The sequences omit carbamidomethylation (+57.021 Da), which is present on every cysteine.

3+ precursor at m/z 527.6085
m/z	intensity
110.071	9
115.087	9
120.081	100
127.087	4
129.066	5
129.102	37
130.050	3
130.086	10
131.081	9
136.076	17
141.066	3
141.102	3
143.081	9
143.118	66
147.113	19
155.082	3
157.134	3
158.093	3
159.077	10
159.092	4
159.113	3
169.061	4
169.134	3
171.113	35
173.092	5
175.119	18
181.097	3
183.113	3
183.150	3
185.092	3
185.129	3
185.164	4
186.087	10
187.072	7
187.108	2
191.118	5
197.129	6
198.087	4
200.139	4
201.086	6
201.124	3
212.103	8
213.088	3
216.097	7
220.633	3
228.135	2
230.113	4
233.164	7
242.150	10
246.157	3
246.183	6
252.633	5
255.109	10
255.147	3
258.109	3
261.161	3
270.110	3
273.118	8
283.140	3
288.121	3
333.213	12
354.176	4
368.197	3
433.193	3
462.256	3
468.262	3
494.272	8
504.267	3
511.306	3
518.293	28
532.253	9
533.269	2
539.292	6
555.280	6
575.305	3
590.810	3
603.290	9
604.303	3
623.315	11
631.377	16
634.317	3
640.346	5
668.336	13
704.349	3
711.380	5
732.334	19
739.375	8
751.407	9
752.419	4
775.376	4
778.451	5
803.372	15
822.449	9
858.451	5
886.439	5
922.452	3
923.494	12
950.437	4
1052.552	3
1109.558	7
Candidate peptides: {"M[Oxidation]REVAEAFLGQSVK": "confident, 99%"}
Theoretical neutral mass: 1579.8028 Da | Explained intensity: 41% | Neutral mass: 1579.804 Da | Stretches of unproven order: M1-V4, G10-Q11
Matched peaks:
- imm. F, 120.081
- y1-18, 129.102
- y1-17, 130.086
- y1, 147.113
- y2, 246.183
- GQS-18 internal, 255.109
- GQS internal, 273.118
- y3, 333.213
- y5, 518.293
- b4, 532.253
- b5-64, 539.292
- b5, 603.290
- y6, 631.377
- b6-64, 668.336
- b6, 732.334
- b7-64, 739.375
- a7, 775.376
- y7, 778.451
- b7, 803.372
- b8-64, 886.439
- b8, 950.437

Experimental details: Proteolytic enzyme: trypsin. Fragmentation technique: HCD.